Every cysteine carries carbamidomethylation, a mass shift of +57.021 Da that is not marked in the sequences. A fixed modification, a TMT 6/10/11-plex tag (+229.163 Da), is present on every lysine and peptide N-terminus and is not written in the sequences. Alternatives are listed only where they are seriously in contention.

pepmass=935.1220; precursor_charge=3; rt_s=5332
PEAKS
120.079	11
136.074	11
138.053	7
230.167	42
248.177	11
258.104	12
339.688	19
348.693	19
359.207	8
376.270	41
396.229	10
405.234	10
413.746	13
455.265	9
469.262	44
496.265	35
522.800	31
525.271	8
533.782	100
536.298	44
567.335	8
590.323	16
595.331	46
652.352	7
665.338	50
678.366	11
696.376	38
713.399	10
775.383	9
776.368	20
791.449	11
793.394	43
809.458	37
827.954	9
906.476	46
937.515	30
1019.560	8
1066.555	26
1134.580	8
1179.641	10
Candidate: EHVTLQELMDEDDILQECK
Certainty: 99%
Modifications: only the fixed ones
Elemental formula: C113[13C]8H197N27[15N]2O42S2
Bonds covered: 15 of 18
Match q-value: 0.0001
Taxon: Mus musculus
Precursor neutral mass: 2802.344 Da
Fragment annotation: 230.167 (tag ion), 258.104 (internal QE), 339.688 (b4-H2O(2+)), 348.693 (b4(2+)), 359.207 (b1), 376.270 (y1), 396.229 (b5-H2O(2+)), 405.234 (b5(2+)), 469.262 (b6(2+)), 496.265 (b2), 525.271 (b7-NH3(2+)), 533.782 (b7(2+)), 536.298 (y2), 567.335 (a3), 590.323 (b8(2+)), 595.331 (b3), 665.338 (y3), 678.366 (b4-H2O), 696.376 (b4), 775.383 (y4-H2O), 776.368 (y4-NH3), 791.449 (b5-H2O), 793.394 (y4), 809.458 (b5), 906.476 (y5), 937.515 (b6), 1019.560 (y6), 1066.555 (b7), 1134.580 (y7), 1179.641 (b8)

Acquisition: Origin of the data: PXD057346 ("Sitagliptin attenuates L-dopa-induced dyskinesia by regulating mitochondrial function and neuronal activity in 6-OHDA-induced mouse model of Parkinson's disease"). The sample analysed here came from Mus musculus. Recorded for this sample: run type: fraction series; material: striatum; mixed conditions: vehicle + L-dopa and sitagliptin + L-dopa; fraction: fraction 01. Proteins were digested with trypsin. Acquisition: HCD on Orbitrap Exploris 240.